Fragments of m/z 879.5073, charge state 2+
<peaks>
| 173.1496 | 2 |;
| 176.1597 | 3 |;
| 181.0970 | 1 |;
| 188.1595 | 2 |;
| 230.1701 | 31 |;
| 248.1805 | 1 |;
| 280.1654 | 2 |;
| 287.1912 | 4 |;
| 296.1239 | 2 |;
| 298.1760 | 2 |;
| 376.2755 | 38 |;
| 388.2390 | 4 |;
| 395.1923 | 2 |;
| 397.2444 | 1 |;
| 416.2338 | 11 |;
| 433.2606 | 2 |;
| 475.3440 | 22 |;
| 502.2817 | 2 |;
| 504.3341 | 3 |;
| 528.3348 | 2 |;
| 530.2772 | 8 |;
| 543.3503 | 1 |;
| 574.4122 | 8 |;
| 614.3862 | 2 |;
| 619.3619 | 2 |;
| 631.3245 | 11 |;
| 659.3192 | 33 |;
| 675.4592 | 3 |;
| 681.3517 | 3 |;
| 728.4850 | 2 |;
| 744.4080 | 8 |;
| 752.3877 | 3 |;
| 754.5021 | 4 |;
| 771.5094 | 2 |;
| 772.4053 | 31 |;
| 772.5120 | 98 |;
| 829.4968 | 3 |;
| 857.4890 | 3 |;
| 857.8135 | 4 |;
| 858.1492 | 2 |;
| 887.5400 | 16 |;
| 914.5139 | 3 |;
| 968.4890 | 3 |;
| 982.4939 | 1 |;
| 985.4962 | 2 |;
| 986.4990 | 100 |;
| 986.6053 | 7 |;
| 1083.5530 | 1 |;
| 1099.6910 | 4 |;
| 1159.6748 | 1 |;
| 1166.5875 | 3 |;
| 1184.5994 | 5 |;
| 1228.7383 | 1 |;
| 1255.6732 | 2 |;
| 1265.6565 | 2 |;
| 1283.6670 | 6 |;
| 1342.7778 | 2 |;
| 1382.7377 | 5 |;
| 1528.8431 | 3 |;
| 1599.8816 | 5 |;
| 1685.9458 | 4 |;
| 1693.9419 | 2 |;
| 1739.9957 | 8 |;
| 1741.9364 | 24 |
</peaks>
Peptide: [TMT6plex]-GENELVDPTVVK[TMT6plex]
Probability correct: 0.99
Also possible: none
Modifications: a TMT 6/10/11-plex tag on the N-terminus and a TMT 6/10/11-plex tag on K12; Theoretical neutral mass: 1756.9977 Da; Precursor mass error: +1.4 ppm; Share of listed intensity explained: 83%; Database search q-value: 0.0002; Observed mass: 1757.000 Da; Residues whose order the peaks leave open: none
Marked peaks: 230.17 intact tag | 280.17 int PTV-18 | 287.19 b1 | 298.18 int PTV | 376.28 y1 | 388.24 a2 | 397.24 int PTVV | 416.23 b2 | 475.34 y2 | 502.28 a3 | 530.28 b3 | 574.41 y3 | 631.32 a4 | 659.32 b4 | 675.46 y4 | 744.41 a5 | 754.50 y5-18 | 772.41 b5 | 772.51 y5 | 887.54 y6 | 968.49 b7-18 | 986.50 b7 | 986.61 y7 | 1083.55 b8 | 1099.69 y8 | 1166.59 b9-18 | 1184.60 b9 | 1228.74 y9 | 1255.67 a10 | 1265.66 b10-18 | 1283.67 b10 | 1342.78 y10 | 1382.74 b11

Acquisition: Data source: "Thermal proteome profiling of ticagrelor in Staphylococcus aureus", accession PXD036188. The analysed material came from Staphylococcus aureus. Conditions of this sample: tmt mix: ticagrelor doses and temperatures (2D thermal proteome profiling). The digesting enzyme was trypsin. Note that the instrument was Q Exactive.